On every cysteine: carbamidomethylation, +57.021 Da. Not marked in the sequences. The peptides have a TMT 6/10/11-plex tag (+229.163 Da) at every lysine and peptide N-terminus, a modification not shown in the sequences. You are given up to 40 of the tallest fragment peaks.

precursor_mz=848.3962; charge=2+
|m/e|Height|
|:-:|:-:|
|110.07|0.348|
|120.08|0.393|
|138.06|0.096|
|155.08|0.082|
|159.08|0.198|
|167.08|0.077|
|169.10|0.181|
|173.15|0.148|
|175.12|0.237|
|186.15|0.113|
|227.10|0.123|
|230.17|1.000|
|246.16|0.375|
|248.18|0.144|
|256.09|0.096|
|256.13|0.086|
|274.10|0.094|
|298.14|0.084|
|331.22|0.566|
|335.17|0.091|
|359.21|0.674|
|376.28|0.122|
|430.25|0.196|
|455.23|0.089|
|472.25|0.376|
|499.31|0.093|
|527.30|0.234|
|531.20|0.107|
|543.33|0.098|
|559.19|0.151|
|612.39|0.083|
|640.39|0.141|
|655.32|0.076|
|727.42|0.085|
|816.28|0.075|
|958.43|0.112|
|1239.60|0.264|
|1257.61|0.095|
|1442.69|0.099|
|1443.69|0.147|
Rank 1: EPAISSQ[+0.9840]NS[+79.9663]PEAR
Conf.: probable, 90%
Other contenders: EPAISSQN[+0.9840]S[+79.9663]PEAR - unlikely, 5%
The doubt is over which residue is modified.
Mods: deamidation on Q7 and phosphorylation on S9; Intensity explained: 61%; Bonds covered: 7 of 12; Protein's organism: Mus musculus; Measured neutral mass: 1694.778 Da; Order taken from the database: P2-A3, S6-S9, P10-E11
Peaks accounted for, assuming the first: 169.10: int. PA, 175.12: y1, 227.10: int. PE, 230.17: cleaved tag, 246.16: y2, 298.14: int. PEA, 331.22: a1, 359.21: b1, 455.23: y4-NH3, 472.25: y4, 499.31: a3, 527.30: b3, 612.39: a4, 640.39: b4, 655.32: y6-H3PO4, 727.42: b5, 958.43: y9-H3PO4, 1239.60: y12-H3PO4

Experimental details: Origin (species): Mus musculus. The sample: strain: C57BL/6J; material: pancreatic islets.